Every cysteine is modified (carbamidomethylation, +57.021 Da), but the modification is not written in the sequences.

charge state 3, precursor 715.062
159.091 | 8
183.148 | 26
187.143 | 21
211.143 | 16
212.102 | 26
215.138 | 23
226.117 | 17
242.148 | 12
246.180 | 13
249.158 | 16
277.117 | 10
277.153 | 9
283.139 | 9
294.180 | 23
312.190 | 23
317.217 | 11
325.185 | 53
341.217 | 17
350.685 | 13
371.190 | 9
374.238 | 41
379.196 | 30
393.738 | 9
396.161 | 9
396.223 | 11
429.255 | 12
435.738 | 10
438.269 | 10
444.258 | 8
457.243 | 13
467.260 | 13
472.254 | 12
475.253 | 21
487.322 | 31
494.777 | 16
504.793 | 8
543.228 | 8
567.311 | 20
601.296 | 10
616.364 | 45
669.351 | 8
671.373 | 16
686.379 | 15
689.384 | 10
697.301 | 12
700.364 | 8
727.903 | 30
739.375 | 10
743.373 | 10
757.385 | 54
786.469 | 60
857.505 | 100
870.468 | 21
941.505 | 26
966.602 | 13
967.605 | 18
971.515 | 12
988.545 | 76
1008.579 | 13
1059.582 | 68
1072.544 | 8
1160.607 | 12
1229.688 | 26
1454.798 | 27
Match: LTPITYPQGLAMAK[Acetyl]EIGAVK - very likely, 90%
Modifications: acetylation on K14
Theoretical neutral mass: 2142.1759 Da
Share of listed intensity explained: 63%
Protein match: Ras-related C3 botulinum toxin substrate 1 (Rac1, P63001)
Residues: 134-153
Neutral mass: 2142.164 Da
Residues whose order the peaks leave open: L1-T2, I4-Y6, P7-Q8, V19-K20
Fragment ions:
159.091 | 8 = ?
183.148 | 26 = PI-CO internal
187.143 | 21 = a2
211.143 | 16 = PI internal
212.102 | 26 = ?
215.138 | 23 = b2
226.117 | 17 = PQ internal
242.148 | 12 = AK[Acetyl] internal
246.180 | 13 = y2
249.158 | 16 = ?
277.117 | 10 = ?
277.153 | 9 = ?
283.139 | 9 = PQG internal
294.180 | 23 = b3-H2O
312.190 | 23 = b3
317.217 | 11 = y3
325.185 | 53 = ?
341.217 | 17 = IGAV internal
350.685 | 13 = ?
371.190 | 9 = AK[Acetyl]E internal
374.238 | 41 = y4
379.196 | 30 = ?
393.738 | 9 = y7²⁺
396.161 | 9 = ?
396.223 | 11 = PQGL internal
429.255 | 12 = y8²⁺
435.738 | 10 = ?
438.269 | 10 = ?
444.258 | 8 = ?
457.243 | 13 = ?
467.260 | 13 = PQGLA internal
472.254 | 12 = ?
475.253 | 21 = PITY internal
487.322 | 31 = y5
494.777 | 16 = y9²⁺
504.793 | 8 = ?
543.228 | 8 = ?
567.311 | 20 = ?
601.296 | 10 = ?
616.364 | 45 = y6
669.351 | 8 = ?
671.373 | 16 = b6-H2O
686.379 | 15 = ?
689.384 | 10 = b6
697.301 | 12 = ?
700.364 | 8 = PITYPQ internal
727.903 | 30 = y14²⁺
739.375 | 10 = ?
743.373 | 10 = ?
757.385 | 54 = ?
786.469 | 60 = y7
857.505 | 100 = y8
870.468 | 21 = ?
941.505 | 26 = ?
966.602 | 13 = ?
967.605 | 18 = ?
971.515 | 12 = b9
988.545 | 76 = y9
1008.579 | 13 = ?
1059.582 | 68 = y10
1072.544 | 8 = ?
1160.607 | 12 = ?
1229.688 | 26 = y12
1454.798 | 27 = y14

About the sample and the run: The sample was taken from Mus musculus. Experimental condition: material: neutrophils; treatment: fMLP; bait GST-Rac1-G15A; extract: GST-Rac1-G15A pull-down, high-pH reversed-phase fractions. Enzyme used for proteolysis: trypsin. Mass spectrometer Orbitrap Fusion Lumos, fragmentation HCD.